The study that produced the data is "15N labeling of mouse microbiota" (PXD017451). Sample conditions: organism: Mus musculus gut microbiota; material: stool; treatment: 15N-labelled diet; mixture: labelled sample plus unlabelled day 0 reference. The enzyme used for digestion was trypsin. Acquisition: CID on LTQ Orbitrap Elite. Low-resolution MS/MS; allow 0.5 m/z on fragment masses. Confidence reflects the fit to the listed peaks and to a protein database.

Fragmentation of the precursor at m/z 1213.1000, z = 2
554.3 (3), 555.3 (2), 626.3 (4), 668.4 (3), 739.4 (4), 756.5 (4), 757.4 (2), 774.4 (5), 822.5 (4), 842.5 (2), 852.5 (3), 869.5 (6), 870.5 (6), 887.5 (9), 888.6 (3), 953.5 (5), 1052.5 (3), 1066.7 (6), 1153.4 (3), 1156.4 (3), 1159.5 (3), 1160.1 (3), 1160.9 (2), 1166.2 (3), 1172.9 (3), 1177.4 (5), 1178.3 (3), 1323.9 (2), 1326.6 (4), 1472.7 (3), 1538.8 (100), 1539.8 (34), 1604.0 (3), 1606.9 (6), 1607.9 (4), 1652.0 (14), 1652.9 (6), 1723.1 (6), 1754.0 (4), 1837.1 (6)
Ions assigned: y13 (1538.8); y13 M+1 (1539.8); y14 (1652.0); b9 (887.5); y14 M+1 (1652.9); b9-NH3 (870.5); b9-H2O (869.5); y9 (1066.7); y16 (1837.1); b8 (774.4); y8 (953.5); b8-H2O (756.5); y7 (822.5); y11 (1326.6); b9 M+1 (888.6); b14 (1472.7); b15 (1604.0)
Proposed peptide: AMSGELNALPDIFLMDDQVFAK (confidence 0.90)
Mods: none
Chemical formula: C108H169N25O34S2
Calculated mass: 2424.1705 Da
Share of listed intensity explained: 74%
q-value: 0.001
Neutral mass: 2424.185 Da
Stretches of unproven order: A1-L6, N7-A8, P10-D11, I12-F13, D16-K22